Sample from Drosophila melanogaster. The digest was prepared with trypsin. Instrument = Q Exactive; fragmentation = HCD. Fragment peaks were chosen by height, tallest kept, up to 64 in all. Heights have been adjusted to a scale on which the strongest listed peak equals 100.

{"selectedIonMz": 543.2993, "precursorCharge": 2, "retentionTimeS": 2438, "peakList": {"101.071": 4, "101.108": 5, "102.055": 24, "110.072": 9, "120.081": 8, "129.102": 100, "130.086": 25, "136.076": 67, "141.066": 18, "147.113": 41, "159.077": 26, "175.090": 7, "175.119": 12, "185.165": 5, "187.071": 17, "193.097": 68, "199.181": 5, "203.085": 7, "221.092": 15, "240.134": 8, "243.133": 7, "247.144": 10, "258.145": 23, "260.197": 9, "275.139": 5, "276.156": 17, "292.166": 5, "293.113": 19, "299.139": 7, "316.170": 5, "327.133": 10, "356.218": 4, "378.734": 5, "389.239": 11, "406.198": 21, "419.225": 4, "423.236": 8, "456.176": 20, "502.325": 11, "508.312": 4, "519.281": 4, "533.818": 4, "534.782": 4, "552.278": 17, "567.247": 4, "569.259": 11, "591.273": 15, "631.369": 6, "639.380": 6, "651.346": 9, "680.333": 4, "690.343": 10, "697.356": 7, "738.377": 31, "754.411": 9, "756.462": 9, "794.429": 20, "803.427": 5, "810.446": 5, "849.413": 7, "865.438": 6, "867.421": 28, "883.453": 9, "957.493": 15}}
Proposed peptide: KYYELIEK, probability 99%
Mods: none
Elemental formula: C52H80N10O15
Theoretical neutral mass: 1084.5805 Da
Precursor mass error: +3.3 ppm
Explained intensity: 50%
Bonds covered: 7 of 7
Protein: RE68879p (Dmel\CG17168, Q9W5Q1)
Position in protein: 370-377
Species: Drosophila melanogaster
Measured neutral mass: 1084.584 Da
Order not shown by the fragments: none
Fragment matches: a_1 at 101.108 | imm E at 102.055 | y_1-H2O at 129.102 | y_1-NH3 at 130.086 | imm Y at 136.076 | y_1 at 147.113 | y_2-H2O at 258.145 | b_2-NH3 at 275.139 | y_2 at 276.156 | b_2 at 292.166 | internal-ELI at 356.218 | y_3 at 389.239 | internal-YEL at 406.198 | internal-YYE at 456.176 | y_4 at 502.325 | internal-YELI at 519.281 | p-NH3++ at 534.782 | b_4-NH3 at 567.247 | internal-YYEL at 569.259 | y_5 at 631.369 | b_5-NH3 at 680.333 | b_5 at 697.356 | y_6 at 794.429 | b_6 at 810.446 | y_7 at 957.493